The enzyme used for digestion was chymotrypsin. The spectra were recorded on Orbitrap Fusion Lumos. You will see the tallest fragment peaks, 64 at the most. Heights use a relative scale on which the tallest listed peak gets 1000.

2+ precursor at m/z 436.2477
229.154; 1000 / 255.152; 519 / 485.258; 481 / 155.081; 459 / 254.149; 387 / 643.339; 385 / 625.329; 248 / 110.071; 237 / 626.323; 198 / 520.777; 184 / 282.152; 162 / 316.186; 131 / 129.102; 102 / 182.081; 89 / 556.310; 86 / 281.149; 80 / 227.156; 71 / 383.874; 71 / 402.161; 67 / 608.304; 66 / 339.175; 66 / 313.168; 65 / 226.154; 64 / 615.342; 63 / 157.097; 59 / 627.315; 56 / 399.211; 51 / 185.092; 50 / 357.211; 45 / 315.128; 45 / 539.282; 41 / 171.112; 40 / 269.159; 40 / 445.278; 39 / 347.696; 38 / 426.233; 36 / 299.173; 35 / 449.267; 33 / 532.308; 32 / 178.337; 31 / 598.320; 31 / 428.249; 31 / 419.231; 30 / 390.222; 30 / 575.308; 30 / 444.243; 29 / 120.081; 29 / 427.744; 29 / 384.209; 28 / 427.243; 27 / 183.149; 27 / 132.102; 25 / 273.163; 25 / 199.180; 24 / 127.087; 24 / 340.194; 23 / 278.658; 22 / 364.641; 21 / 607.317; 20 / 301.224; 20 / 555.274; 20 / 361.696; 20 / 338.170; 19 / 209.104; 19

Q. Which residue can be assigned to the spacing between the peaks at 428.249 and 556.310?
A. Delta = 128.061; match: glutamine (Q) (residue mass 128.059).

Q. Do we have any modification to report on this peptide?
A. No, none.

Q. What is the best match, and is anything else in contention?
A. KLDAQSPL - 0.99

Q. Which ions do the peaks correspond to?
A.
229.154 y2
643.339 b6
625.329 b6-H2O
316.186 y3
556.310 b5
402.161 internal DAQS
313.168 b6-H2O^2+
615.342 a6
357.211 b3
315.128 internal DAQ
539.282 b5-NH3
426.233 y4-H2O
428.249 b4
444.243 y4
427.744 precursor-H2O^2+ isotope
427.243 precursor-H2O^2+
132.102 y1
278.658 b5^2+
361.696 b7-H2O^2+

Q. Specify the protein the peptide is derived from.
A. Sperm acrosome developmental regulator (SPACDR, Q8IZ16), residues 199 to 206.

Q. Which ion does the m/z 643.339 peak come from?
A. The peak at m/z 643.339 belongs to b6, i.e. the first 6 residues (KLDAQS), charge 1+.